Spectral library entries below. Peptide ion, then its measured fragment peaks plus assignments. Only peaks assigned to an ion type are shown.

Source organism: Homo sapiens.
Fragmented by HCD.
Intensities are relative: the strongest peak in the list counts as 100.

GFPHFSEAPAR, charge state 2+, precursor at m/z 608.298
- 110.071 (8) (imm. H),
- 120.080 (5) (imm. F),
- 158.091 (2) (y1-NH3),
- 175.118 (6) (y1),
- 177.102 (15) (a2),
- 205.096 (2) (b2),
- 207.123 (12) (internal PH-CO),
- 235.118 (68) (internal PH),
- 285.132 (6) (internal HF),
- 302.147 (4) (b3),
- 326.180 (6) (y3-NH3),
- 343.207 (6) (y3),
- 382.185 (7) (internal FPH),
- 411.211 (4) (a4),
- 414.245 (19) (y4),
- 439.208 (9) (b4),
- 448.718 (4) (y8-H2O++),
- 457.726 (45) (y8++),
- 497.247 (12) (y9-H2O++),
- 506.253 (98) (y9++),
- 543.287 (9) (y5),
- 558.279 (5) (a5),
- 586.275 (6) (b5),
- 630.318 (52) (y6),
- 669.299 (2) (internal PHFSEA),
- 777.386 (100) (y7),
- 873.381 (2) (b8),
- 914.441 (28) (y8),
- 1011.503 (16) (y9)
Confidence: secure

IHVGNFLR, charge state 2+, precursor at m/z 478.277
- 110.071 (20) (imm. H),
- 158.092 (1) (y1-NH3),
- 175.118 (9) (y1),
- 209.139 (13) (internal HV-CO),
- 223.154 (12) (a2),
- 237.134 (11) (internal HV),
- 251.149 (54) (b2),
- 271.139 (2) (internal VGN),
- 271.175 (2) (y2-NH3),
- 319.139 (2) (internal GNF),
- 332.207 (1) (b3-H2O),
- 350.217 (11) (b3),
- 421.733 (52) (y7++),
- 435.269 (1) (y3),
- 469.270 (1) (precursor-H2O++),
- 532.285 (1) (y4-NH3),
- 549.311 (2) (y4),
- 589.308 (2) (y5-NH3),
- 606.333 (62) (y5),
- 668.350 (2) (b6),
- 688.375 (3) (y6-NH3),
- 705.401 (100) (y6),
- 842.459 (5) (y7)
Confidence: secure